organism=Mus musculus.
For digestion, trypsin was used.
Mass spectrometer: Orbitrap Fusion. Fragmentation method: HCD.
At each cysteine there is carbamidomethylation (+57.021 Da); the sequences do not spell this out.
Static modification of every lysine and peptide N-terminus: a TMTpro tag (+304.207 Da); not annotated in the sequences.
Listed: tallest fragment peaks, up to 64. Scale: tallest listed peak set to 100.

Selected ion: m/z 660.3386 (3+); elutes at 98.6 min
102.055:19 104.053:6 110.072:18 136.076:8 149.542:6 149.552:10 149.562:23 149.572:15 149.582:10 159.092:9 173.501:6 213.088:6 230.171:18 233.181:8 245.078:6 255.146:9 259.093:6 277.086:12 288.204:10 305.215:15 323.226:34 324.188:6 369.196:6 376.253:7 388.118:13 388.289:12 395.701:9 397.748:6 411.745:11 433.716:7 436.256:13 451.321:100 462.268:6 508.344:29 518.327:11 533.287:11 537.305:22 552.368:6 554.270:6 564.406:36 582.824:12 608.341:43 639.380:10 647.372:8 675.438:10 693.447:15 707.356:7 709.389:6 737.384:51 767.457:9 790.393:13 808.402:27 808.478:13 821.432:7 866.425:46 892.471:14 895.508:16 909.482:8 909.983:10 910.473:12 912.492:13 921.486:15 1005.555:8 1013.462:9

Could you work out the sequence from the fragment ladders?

In neutral form, the 3+ precursor at m/z 660.3386 has a mass of 1977.994 Da.

The y-ion series, read from the C-terminus, with a start of 19.018 (water plus a proton):
y1 451.321: +432.303 = K(+304.21)
y2 564.406: +113.085 = L/I
y3 693.447: +129.041 = E
y4 808.478: +115.031 = D
y5 895.508: +87.030 = S
Whole peptide (MH+) minus the last y ion: 1083.49 = residues left unassigned

b ions, from the N-terminus, starting at a proton (1.007):
b1 436.256: +435.249 = M with the terminal +304.21
b2 537.305: +101.049 = T
b3 608.341: +71.036 = A
b4 737.384: +129.043 = E
b5 866.425: +129.041 = E
b6 1013.462: +147.037 = M(+15.99)

Given the precursor mass, the b ion at 1013.462 and the y ion at 895.508 break bonds that are 71.04 apart: A

Matched peptide: MTAEEM(ox)ASDELK. Calculated mass: 1977.988 Da. Note that the steps do not separate L from I.

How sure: very high, 99%
Peak assignments:
451.321,y(1)
737.384,b(4)
866.425,b(5)
608.341,b(3)
564.406,y(2)
537.305,b(2)
102.055,immonium E
895.508,y(5)
693.447,y(3)
305.215,whole tag
436.256,b(1)
808.478,y(4)
675.438,y(3)-H2O
1013.462,b(6)
104.053,immonium M
709.389,a(4)